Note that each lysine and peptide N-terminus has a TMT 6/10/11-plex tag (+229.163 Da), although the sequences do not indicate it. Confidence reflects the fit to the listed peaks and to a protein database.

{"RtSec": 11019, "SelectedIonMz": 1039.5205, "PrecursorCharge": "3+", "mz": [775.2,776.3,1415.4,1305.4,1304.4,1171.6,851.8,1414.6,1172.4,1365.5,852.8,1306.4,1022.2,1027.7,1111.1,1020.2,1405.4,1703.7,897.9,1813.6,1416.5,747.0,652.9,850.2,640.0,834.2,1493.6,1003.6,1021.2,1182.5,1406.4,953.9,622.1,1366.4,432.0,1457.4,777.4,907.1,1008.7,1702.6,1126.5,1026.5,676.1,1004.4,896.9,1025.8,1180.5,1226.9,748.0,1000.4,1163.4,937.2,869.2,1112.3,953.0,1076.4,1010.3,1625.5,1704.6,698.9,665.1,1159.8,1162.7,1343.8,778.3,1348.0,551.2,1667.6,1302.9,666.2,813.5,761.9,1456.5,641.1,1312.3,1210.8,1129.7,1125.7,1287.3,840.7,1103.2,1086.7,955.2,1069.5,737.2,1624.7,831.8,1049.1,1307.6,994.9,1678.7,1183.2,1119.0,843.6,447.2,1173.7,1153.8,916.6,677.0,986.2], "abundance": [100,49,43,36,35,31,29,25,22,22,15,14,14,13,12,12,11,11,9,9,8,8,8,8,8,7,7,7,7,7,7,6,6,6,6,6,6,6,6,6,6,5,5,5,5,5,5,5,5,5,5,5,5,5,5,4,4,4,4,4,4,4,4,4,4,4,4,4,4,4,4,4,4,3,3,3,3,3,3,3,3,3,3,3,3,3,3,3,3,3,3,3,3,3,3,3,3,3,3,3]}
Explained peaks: [(551.2, "y5"), (665.1, "y6 +N"), (1304.4, "y11"), (1405.4, "y12 +T"), (747.0, "y13²⁺ +S"), (1702.6, "y15 +PL"), (851.8, "y15²⁺"), (1171.6, "y22²⁺"), (432.0, "b2 +SD"), (676.1, "b4 +PF"), (775.2, "b5 +V"), (1624.7, "b14"), (1365.5, "b23²⁺"), (1022.2, "b8-H2O"), (897.9, "b16-H2O²⁺"), (1414.6, "b12 or b24²⁺"), (677.0, "b4 13C"), (776.3, "b5 13C"), (1305.4, "y11 13C"), (1406.4, "y12 13C")]
Plausible peptides:
* SDPFVPPAASSEPLSTPWNELNYVGGR (almost certain, 99%)
Formula: C138[13C]4H211N34[15N]O44 | Precursor error: -1.8 ppm | Intensity explained: 46% | Cleavages seen: 10 of 26 | Species: Homo sapiens | Residues whose order the peaks leave open: S1-D2, P3-F4, P6-E12, P13-L14, P17-L21, V24-R27

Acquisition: The sample was taken from Homo sapiens. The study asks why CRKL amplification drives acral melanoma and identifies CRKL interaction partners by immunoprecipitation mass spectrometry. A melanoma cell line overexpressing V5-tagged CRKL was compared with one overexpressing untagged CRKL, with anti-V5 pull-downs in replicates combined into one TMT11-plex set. Cleavage enzyme: trypsin. The peptide ions were fragmented by CID; the mass spectrometer was Orbitrap Fusion Lumos. MS2 resolution: low (0.5 m/z tolerance).